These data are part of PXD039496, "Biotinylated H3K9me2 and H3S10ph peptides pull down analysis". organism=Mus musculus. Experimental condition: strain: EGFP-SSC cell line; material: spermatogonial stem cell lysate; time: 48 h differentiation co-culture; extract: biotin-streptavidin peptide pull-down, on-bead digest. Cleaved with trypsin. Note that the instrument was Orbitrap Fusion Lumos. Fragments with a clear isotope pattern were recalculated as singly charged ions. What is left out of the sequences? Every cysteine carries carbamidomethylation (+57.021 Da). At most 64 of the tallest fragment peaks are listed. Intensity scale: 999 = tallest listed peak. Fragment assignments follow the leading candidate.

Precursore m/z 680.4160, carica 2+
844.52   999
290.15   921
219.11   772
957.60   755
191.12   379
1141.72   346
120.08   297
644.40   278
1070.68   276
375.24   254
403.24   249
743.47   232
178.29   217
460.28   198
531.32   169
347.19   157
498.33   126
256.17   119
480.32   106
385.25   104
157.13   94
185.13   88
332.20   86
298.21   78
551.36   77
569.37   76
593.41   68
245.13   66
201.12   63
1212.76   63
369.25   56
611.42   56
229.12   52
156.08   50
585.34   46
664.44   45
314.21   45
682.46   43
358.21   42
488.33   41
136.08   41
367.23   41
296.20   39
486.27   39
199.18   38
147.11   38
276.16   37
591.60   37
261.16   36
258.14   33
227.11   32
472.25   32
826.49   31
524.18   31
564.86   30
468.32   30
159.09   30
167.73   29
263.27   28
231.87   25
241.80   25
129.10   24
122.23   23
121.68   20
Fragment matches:
  147.11 y1
  276.16 y2
  347.19 y3
  460.28 y4
  531.32 y5
  644.40 y6
  743.47 y7
  844.52 y8
  957.60 y9
  1070.68 y10
  1141.72 y11
  1212.76 y12
  219.11 b2
  290.15 b3
  403.24 b4
  129.10 y1-18
  258.14 y2-18
  191.12 a2
  375.24 a4
  157.13 internal AL-28
  185.13 internal AL
  201.12 internal TV
  256.17 internal AAL
  296.20 internal ITV-18
  298.21 internal ALI
  314.21 internal ITV
  369.25 internal AALI
  385.25 internal TVLA
  120.08 imm(F)
Best candidate: FAALITVLALAEK
Posterior probability: 0.99
Formula: C65H110N14O17
Theoretical neutral mass: 1358.8173 Da
Intensity explained: 80%
Backbone bonds with an ion: 12 of 12
Precursor neutral mass: 1358.817 Da